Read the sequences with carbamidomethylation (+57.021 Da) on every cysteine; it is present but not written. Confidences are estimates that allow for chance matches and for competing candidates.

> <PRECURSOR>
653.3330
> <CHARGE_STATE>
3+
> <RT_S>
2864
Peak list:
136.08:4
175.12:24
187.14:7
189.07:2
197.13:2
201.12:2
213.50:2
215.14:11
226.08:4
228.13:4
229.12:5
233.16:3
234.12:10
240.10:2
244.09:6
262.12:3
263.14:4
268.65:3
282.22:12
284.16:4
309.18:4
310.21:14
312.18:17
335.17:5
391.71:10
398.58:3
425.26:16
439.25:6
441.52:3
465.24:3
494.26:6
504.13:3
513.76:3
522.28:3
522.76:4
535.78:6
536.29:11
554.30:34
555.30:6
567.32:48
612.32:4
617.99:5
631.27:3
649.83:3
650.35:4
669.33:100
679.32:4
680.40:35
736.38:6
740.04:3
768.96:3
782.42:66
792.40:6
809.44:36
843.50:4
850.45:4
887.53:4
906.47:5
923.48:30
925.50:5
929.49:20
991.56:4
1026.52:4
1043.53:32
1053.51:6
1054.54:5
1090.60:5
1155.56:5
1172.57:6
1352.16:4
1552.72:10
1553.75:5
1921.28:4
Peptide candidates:
- (+42.01)-M(+15.99)LIEQLENFLDEIHR - probable
Modified residues: acetylation on the N-terminus and oxidation on M1
Formula: C86H136N22O28S
Precursor mass error: +8.0 ppm
From protein: Integrator complex subunit 6 (INTS6, Q9UL03)
Protein's organism: Homo sapiens
Residues the ladder does not order: M1-L6
Peak identities: 175.12 y1, 201.12 int. LD-CO, 226.08 int. EN-H2O, 229.12 int. LD, 234.12 int. NF-CO, 244.09 int. EN, 262.12 int. NF, 268.65 y4-H2O++, 312.18 y2, 335.17 y5++, 391.71 y6++, 425.26 y3, 465.24 y7++, 513.76 y8-NH3++, 536.29 y4-H2O, 554.30 y4, 669.33 y5, 782.42 y6, 929.49 y7, 1043.53 y8, 1155.56 y9-NH3, 1172.57 y9

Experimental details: The sample comes from Homo sapiens. Sample conditions: run type: fraction series; strain: MHCC97H; material: cells; health: hepatocellular carcinoma; method: Q Exactive, data-dependent LC-MS/MS; fraction: fraction 14. The spectra were recorded with HCD fragmentation.